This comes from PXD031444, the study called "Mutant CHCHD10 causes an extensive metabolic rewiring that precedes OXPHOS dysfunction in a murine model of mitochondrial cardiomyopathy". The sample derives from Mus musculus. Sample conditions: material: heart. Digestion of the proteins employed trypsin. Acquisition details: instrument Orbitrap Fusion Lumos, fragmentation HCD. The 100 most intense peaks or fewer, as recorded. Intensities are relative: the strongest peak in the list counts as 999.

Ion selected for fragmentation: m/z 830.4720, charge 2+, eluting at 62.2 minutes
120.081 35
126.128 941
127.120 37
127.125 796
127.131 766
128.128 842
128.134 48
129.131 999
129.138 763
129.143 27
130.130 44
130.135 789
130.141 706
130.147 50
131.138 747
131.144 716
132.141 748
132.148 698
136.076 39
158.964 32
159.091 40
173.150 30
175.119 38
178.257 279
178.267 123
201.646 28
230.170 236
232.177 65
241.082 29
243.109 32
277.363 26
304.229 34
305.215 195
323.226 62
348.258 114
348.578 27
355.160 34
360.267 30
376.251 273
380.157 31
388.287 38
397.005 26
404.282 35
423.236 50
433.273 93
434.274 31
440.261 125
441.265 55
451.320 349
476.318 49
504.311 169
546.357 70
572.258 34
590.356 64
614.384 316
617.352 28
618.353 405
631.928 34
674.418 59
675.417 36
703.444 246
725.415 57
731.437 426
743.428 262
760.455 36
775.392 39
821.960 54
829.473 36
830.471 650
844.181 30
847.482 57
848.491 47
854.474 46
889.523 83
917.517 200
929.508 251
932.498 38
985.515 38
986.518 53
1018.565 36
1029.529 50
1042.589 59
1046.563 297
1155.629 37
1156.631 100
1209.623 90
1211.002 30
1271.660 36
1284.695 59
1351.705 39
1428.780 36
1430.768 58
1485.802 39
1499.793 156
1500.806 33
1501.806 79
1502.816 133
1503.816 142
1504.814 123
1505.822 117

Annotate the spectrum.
[(129.131, "reporter ion"), (126.128, "reporter ion"), (128.128, "reporter ion"), (127.125, "reporter ion"), (130.135, "reporter ion"), (127.131, "reporter ion"), (129.138, "reporter ion"), (132.141, "reporter ion"), (131.138, "reporter ion"), (131.144, "reporter ion"), (130.141, "reporter ion"), (132.148, "reporter ion"), (830.471, "precursor(2+)"), (731.437, "b4"), (618.353, "b3"), (451.320, "y1"), (614.384, "y2"), (1046.563, "b6"), (376.251, "b1"), (743.428, "y3"), (929.508, "y4"), (703.444, "a4"), (917.517, "b5"), (305.215, "whole tag"), (504.311, "b2"), (348.258, "a1"), (1156.631, "y6"), (1209.623, "b7"), (889.523, "a5"), (590.356, "a3"), (1042.589, "y5"), (1284.695, "y7"), (725.415, "y3-H2O"), (821.960, "precursor-NH3(2+)"), (130.147, "reporter ion"), (1029.529, "b6-NH3"), (476.318, "a2"), (128.134, "reporter ion"), (130.130, "reporter ion"), (159.091, "imm(W)"), (136.076, "imm(Y)"), (127.120, "reporter ion"), (1018.565, "a6"), (243.109, "internal QN"), (129.143, "reporter ion")]

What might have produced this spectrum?
[TMTpro]-AQNLWEYK[TMTpro] 99%

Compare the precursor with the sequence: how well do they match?
The error is +1.0 ppm relative to the theoretical m/z of 830.4711.

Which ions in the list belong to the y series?
y1, y2, y3, y4, y5, y6 and y7.

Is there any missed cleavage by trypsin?
Missed sites: 0.

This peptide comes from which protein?
Probable leucine--tRNA ligase, mitochondrial (Lars2, Q8VDC0), residues 724 to 731.